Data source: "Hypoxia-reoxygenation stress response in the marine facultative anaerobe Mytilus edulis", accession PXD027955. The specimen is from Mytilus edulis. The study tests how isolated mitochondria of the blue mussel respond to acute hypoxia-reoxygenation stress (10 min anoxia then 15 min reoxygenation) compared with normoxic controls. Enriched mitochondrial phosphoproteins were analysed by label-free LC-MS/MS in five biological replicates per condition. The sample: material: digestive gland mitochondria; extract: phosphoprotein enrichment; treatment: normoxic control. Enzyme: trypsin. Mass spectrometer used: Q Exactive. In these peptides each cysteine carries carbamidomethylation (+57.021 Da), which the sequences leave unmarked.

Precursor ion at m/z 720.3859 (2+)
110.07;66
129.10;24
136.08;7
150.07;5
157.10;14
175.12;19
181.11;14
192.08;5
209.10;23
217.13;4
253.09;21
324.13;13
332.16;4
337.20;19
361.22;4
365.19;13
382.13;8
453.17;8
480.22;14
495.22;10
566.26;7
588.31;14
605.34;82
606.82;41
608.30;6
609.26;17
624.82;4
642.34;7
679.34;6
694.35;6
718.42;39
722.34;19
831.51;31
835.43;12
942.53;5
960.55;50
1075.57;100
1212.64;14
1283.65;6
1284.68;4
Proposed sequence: GVAHDEIIPFSVR - 0.99
PTMs: none; Elemental formula: C65H102N18O19; Backbone bonds with an ion: 9 of 12; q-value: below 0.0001
Explained peaks: Imm-H at 110.07, a2 at 129.10, b2 at 157.10, y1 at 175.12, int(AH-CO) at 181.11, int(AH) at 209.10, int(HD) at 253.09, int(AHD) at 324.13, int(PFS) at 332.16, a4 at 337.20, y3 at 361.22, b4 at 365.19, int(HDE) at 382.13, int(AHDE) at 453.17, b5 at 480.22, int(HDEI) at 495.22, y5-NH3 at 588.31, y5 at 605.34, y10^2+ at 606.82, b6 at 609.26, y11^2+ at 642.34, a7 at 694.35, y6 at 718.42, b7 at 722.34, y7 at 831.51, b8 at 835.43, y8-H2O at 942.53, y8 at 960.55, y9 at 1075.57, y10 at 1212.64